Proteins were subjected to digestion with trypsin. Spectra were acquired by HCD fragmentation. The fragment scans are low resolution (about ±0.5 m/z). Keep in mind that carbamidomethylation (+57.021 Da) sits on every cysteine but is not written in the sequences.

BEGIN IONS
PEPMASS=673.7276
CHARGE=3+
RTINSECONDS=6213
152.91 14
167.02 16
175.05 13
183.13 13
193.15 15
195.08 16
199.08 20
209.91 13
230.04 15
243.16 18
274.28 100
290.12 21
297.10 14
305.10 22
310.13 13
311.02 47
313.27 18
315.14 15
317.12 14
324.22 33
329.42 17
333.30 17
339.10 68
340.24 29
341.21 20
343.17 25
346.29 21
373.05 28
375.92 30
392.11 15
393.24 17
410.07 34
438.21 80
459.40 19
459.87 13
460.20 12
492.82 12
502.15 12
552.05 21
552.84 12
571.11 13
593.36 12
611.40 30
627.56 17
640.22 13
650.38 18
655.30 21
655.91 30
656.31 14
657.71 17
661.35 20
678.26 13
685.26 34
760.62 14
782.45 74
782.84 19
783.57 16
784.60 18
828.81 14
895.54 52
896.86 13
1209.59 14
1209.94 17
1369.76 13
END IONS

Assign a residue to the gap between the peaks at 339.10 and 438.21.
Gap: 99.11 | Match: valine (V) | Residue mass: 99.07

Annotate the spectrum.
346.29  y3
459.40  y4
343.17  y6++
782.45  y7
895.54  y8
1209.59  y11
1369.76  y12
339.10  b3
438.21  b4
650.38  b6
311.02  a3
685.26  y6 or y12++

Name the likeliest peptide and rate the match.
(-17.03)-QNLVLVCSQVLPLLLQAK
Certainty: secure
Close rivals: nothing close

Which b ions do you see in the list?
b3, b4 and b6.

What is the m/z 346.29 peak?
m/z 346.29 is labelled y3, which refers to the last 3 residues (QAK), charge 1+.

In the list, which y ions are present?
y3, y4, y6, y7, y8, y11 and y12.